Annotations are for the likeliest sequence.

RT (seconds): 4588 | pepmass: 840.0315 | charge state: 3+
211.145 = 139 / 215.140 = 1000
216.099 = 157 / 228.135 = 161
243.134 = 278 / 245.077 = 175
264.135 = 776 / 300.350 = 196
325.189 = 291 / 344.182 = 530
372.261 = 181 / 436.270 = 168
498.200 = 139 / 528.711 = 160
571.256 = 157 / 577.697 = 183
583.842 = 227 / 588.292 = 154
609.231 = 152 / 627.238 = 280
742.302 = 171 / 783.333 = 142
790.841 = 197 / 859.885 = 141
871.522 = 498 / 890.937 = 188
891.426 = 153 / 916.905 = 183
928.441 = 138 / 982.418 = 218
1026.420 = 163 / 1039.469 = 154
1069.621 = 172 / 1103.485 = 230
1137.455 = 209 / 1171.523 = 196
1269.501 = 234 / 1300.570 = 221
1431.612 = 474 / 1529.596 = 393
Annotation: 372.261: y3 | 783.333: y6 | 1026.420: y8 | 1269.501: y10 | 1529.596: y12 | 215.140: b2 | 344.182: b3 | 928.441: y8-H3PO4 | 1137.455: y9-NH3 | 1171.523: y10-H3PO4 | 1300.570: y11-H3PO4 | 1431.612: y12-H3PO4 | 859.885: y15-H3PO4 2+ | 916.905: y16-H3PO4 2+ | 982.418: y17-H3PO4 2+ | 1103.485: y19-H3PO4 2+ | 216.099: int NT | 243.134: int IE | 245.077: int ED
Assignment: TIELMNTSVMEDQNEDES[Phospho]PKK
Certainty: secure
Other candidates: none
Formula: C99H165N26O44PS2 | Theoretical neutral mass: 2517.0652 Da | Precursor mass error: +3.0 ppm | Bonds covered: 7 of 20 | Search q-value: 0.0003 | Taxon: Homo sapiens

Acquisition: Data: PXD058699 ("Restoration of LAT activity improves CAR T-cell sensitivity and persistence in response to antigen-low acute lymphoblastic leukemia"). The sample under study is from Homo sapiens. Conditions of this sample: strain: Jurkat (CD22BBz CAR clone) co-incubated with NALM6; material: cells; time: 15 min co-incubation; extract: phosphopeptides (TiO2 and Fe-NTA enrichment); fraction: high pH fraction 6. Digestion enzyme: trypsin. Recorded with HCD fragmentation (instrument: Q Exactive HF-X).